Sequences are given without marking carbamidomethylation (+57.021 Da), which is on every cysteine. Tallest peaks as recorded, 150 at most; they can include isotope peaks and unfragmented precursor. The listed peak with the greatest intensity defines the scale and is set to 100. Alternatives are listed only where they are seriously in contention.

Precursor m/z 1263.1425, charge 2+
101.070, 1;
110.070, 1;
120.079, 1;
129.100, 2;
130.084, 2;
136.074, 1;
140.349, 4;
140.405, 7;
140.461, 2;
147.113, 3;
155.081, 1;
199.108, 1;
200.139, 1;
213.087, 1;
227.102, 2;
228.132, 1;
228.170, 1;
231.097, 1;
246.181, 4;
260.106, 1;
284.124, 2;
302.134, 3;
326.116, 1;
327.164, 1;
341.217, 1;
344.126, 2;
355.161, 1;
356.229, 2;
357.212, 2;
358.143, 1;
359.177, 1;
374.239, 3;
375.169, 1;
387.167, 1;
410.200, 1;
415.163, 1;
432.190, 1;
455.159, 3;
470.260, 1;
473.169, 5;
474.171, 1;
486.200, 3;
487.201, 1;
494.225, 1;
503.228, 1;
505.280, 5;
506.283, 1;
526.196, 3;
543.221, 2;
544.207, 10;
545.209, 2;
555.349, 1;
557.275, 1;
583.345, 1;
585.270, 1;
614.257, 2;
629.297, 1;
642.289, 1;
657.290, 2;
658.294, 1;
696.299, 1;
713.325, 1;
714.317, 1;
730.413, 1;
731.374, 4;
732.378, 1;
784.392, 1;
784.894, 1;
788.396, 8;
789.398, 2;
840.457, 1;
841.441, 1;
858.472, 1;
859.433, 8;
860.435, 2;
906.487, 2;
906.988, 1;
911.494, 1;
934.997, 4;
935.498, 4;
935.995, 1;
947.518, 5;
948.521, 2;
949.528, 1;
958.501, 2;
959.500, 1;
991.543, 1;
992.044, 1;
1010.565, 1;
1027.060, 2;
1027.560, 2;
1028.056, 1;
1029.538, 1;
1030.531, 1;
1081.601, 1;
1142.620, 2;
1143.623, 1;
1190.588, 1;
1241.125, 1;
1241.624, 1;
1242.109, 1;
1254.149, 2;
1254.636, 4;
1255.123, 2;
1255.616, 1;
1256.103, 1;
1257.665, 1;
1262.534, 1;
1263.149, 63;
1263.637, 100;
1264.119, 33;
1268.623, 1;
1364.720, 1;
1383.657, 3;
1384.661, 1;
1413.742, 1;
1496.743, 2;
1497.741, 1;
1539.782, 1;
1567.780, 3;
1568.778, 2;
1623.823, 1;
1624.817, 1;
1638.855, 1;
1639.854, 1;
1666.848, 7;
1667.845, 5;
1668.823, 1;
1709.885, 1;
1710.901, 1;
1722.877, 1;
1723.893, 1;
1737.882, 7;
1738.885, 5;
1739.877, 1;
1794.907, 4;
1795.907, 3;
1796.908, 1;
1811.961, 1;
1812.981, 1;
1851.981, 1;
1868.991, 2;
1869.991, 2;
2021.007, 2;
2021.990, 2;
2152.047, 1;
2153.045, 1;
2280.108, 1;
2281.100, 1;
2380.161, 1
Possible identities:
1) (pyro)-QMTEAIGPSTIRDLAVAGPEMQVK	almost certain
Molecular formula: C108H181N29O36S2; Calculated mass: 2524.2665 Da; Backbone bonds with an ion: 17 of 23; Protein match: Major vault protein (MVP, Q14764); Protein's organism: Homo sapiens; Precursor neutral mass: 2524.270 Da; Residues the ladder does not order: Q1-T3, P8-I11, P19-E20
Ions assigned:
ion	m/z
y1	147.113
y2	246.181
y3	374.239
y4	505.280
y6	731.374
y7	788.396
y8	859.433
y9	958.501
y10	1029.538
y11	1142.620
y13	1413.742
y17	1811.961
y17^2	906.487
y18	1868.991
y18^2	934.997
y19^2	991.543
y20^2	1027.060
b3	344.126
b4	473.169
b5	544.207
b6	657.290
b7	714.317
b12	1268.623
b13	1383.657
b14	1496.743
b15	1567.780
b15^2	784.392
b16	1666.848
b17	1737.882
b18	1794.907
b20	2021.007
b21	2152.047
b22	2280.108
y1-NH3	130.084
y2-H2O	228.170
y3-H2O	356.229
y3-NH3	357.212
b3-H2O	326.116
b4-H2O	455.159
b5-H2O	526.196
b7-H2O	696.299
a6	629.297
a15	1539.782
a16	1638.855
a17	1709.885
prec-NH3^2	1254.636
GP internal	155.081
PE-CO internal	199.108
TE-H2O internal	213.087
PE internal	227.102
TE internal	231.097
MQ internal	260.106
GPE internal	284.124
TEA internal	302.134
AGPE internal	355.161
PEM internal	358.143
MQV internal	359.177
GPEM internal	415.163
PEMQ internal	486.200
PEMQV internal	585.270
imm Q	101.070
b4 M+1	474.171
PEMQ internal M+1	487.201
y4 M+1	506.283
b5 M+1	545.209
b6 M+1	658.294
y6 M+1	732.378
b15^2 M+1	784.894
y7 M+1	789.398
y8 M+1	860.435
y17^2 M+1	906.988
y18^2 M+1	935.498
y18^2 M+2	935.995
y9 M+1	959.500
y19^2 M+1	992.044
y20^2 M+1	1027.560
y20^2 M+2	1028.056
y11 M+1	1143.623
b13 M+1	1384.661
b14 M+1	1497.741
b15 M+1	1568.778
a16 M+1	1639.854
b16 M+1	1667.845
a17 M+1	1710.901
b17 M+1	1738.885
b17 M+2	1739.877
b18 M+1	1795.907
b18 M+2	1796.908
y18 M+1	1869.991
b21 M+1	2153.045
b22 M+1	2281.100

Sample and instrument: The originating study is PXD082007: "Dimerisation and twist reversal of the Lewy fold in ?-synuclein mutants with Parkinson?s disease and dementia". The specimen is from Homo sapiens. Recorded for this sample: material: brain; extract: sarkosyl-insoluble fraction; clinical group: Parkinson's disease; method: label-free LC-MS/MS, Q Exactive Plus. The digest was prepared with trypsin. The experiment used HCD for fragmentation.